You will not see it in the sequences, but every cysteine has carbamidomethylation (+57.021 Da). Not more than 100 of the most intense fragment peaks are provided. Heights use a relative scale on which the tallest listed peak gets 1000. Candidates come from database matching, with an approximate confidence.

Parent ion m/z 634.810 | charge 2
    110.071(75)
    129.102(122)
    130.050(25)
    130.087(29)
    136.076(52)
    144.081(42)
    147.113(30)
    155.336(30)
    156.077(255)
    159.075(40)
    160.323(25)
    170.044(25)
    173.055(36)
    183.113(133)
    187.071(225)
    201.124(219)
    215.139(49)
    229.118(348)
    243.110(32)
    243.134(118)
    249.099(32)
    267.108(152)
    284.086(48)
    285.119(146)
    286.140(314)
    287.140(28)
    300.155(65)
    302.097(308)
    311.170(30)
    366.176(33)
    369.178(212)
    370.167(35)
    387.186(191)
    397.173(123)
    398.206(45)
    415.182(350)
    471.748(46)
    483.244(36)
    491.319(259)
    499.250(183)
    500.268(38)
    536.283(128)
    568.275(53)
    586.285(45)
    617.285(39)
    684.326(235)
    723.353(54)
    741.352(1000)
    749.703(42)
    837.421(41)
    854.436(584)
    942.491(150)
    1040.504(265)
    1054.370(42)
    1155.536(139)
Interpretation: LDGELGGQTLEH, very high, 99%
Modified residues: none | Molecular formula: C53H85N15O21 | Calculated monoisotopic mass: 1267.6044 Da | Bond coverage: 10 of 11 | Protein match: Gamma-tubulin complex component 2 (TUBGCP2, Q9BSJ2) | Position in protein: 771-782 | Species: Homo sapiens
Fragment matches:
ion	m/z
y7	741.352
y8	854.436
b4	415.182
b2	229.118
b3	286.140
internal DGE	302.097
y10	1040.504
y1	156.077
y6	684.326
internal GE	187.071
a2	201.124
a4	387.186
y4	499.250
y2-H2O	267.108
y2	285.119
y11	1155.536
b4-H2O	397.173
internal EL	243.134
imm. H	110.071
internal GEL	300.155
internal TL	215.139
internal DGE-H2O	284.086
y3	398.206
internal GE-CO	159.075
internal DG	173.055
internal GGQ	243.110

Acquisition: Species sampled: Homo sapiens. Fragment ions were generated by HCD.